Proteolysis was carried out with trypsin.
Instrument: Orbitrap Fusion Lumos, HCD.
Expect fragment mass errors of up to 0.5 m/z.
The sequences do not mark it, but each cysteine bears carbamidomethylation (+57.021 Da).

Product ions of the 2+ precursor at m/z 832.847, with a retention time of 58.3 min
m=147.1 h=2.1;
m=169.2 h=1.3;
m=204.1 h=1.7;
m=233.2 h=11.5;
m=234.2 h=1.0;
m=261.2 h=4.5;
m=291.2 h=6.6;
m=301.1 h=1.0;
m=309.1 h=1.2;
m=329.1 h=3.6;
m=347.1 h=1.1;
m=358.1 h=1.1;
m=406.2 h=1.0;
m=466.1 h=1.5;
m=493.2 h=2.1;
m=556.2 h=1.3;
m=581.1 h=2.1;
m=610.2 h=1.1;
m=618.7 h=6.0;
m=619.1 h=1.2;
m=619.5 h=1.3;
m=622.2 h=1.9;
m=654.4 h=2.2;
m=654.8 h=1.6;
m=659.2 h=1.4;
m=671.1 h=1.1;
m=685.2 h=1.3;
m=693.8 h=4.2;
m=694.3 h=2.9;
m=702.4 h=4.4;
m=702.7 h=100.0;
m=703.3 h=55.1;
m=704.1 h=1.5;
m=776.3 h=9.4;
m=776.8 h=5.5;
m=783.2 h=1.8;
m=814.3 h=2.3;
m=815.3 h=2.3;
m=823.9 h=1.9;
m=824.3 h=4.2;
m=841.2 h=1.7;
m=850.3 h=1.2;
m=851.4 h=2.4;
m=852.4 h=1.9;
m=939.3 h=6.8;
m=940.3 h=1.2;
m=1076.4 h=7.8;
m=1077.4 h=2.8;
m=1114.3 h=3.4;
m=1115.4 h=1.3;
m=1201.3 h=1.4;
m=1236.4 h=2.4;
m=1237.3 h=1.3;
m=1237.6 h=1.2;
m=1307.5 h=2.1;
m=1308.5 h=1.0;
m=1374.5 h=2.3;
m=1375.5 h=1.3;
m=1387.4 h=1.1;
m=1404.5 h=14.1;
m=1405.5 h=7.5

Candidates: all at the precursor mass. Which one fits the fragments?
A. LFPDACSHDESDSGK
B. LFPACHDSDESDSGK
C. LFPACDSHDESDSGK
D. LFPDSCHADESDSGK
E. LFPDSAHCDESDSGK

Answer: B, LFPACHDSDESDSGK.

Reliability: 0.99
Annotated peaks: 147.1 -> y1; 204.1 -> y2; 291.2 -> y3; 493.2 -> y5; 939.3 -> y9; 1076.4 -> y10; 1236.4 -> y11; 618.7 -> y11^2; 1307.5 -> y12; 654.4 -> y12^2; 1404.5 -> y13; 702.7 -> y13^2; 776.3 -> y14^2; 261.2 -> b2; 1374.5 -> b12; 693.8 -> y13-18^2; 233.2 -> a2; 940.3 -> y9 13C; 1077.4 -> y10 13C; 1237.3 -> y11 13C; 1308.5 -> y12 13C; 1375.5 -> b12 13C; 1405.5 -> y13 13C